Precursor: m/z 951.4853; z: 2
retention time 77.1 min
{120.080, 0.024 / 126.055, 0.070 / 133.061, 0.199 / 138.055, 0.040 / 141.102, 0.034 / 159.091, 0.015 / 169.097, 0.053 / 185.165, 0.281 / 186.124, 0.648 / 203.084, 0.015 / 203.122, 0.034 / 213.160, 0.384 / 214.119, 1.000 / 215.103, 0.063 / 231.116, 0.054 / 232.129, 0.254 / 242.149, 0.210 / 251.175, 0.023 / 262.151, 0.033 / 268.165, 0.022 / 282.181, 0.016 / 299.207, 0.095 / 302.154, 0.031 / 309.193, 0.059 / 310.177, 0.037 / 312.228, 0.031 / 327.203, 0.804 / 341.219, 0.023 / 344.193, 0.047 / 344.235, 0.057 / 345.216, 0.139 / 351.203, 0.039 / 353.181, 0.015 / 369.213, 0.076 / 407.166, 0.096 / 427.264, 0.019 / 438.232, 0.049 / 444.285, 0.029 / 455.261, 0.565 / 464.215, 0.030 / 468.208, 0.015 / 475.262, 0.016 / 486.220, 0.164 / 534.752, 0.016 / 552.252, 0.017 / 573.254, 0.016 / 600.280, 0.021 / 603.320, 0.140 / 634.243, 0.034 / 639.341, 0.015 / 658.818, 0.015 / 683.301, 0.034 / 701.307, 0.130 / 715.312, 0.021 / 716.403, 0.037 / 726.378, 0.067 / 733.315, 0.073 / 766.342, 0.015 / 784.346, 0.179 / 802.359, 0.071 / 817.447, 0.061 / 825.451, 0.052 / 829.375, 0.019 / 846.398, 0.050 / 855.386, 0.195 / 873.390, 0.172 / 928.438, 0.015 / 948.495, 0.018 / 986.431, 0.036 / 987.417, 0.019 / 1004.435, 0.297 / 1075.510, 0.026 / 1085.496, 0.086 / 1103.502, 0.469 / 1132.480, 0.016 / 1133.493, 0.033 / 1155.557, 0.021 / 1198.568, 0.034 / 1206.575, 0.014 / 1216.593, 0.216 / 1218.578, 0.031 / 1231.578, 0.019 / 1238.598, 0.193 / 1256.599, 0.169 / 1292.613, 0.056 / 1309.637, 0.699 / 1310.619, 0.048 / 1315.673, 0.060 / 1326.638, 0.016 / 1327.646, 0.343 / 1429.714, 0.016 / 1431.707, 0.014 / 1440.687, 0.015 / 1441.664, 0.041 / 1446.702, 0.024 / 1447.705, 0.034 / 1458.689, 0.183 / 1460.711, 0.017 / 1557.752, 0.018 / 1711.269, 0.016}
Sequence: NVLQPSSVDSQTAMVLVN
Assignment confidence: 0.99
Mods: none
Elemental formula: C80H136N22O29S
Mass error: -0.2 ppm
Intensity explained: 67%
Bond coverage: 13 of 17
Protein match: Ovalbumin (SERPINB14, P01012)
Location: 160-177
Taxon: Gallus gallus
Measured neutral mass: 1900.956 Da
Termini: one end was not made by the enzyme
Stretches of unproven order: N1-V2, P5-S6, D9-Q11
Interpreted peaks:
- y1+, 133.061
- internal VL-CO, 185.165
- a2+, 186.124
- internal AM, 203.084
- internal MV-CO, 203.122
- internal VL, 213.160
- b2+, 214.119
- y2-NH3+, 215.103
- internal MV, 231.116
- y2+, 232.129
- internal LQ, 242.149
- a3+, 299.207
- internal AMV, 302.154
- b3-H2O+, 309.193
- b3-NH3+, 310.177
- internal VLV, 312.228
- b3+, 327.203
- internal VLQ, 341.219
- y3+, 345.216
- a4+, 427.264
- b4-NH3+, 438.232
- y4+, 444.285
- b4+, 455.261
- internal PSSVD, 486.220
- internal PSSVDS, 573.254
- b6+, 639.341
- b7+, 726.378
- b8+, 825.451
- b11+, 1155.557
- b12-H2O+, 1238.598
- b12+, 1256.599
- b13-H2O+, 1309.637
- b13-NH3+, 1310.619
- b13+, 1327.646
- y14-H2O+, 1429.714
- b14-H2O+, 1440.687
- b14-NH3+, 1441.664
- y14+, 1447.705
- b14+, 1458.689
- b15+, 1557.752

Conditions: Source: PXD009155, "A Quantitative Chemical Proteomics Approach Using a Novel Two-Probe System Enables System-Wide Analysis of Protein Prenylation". The study covers Homo sapiens and Mus musculus. Proteins were digested with trypsin. Instrument: Q Exactive.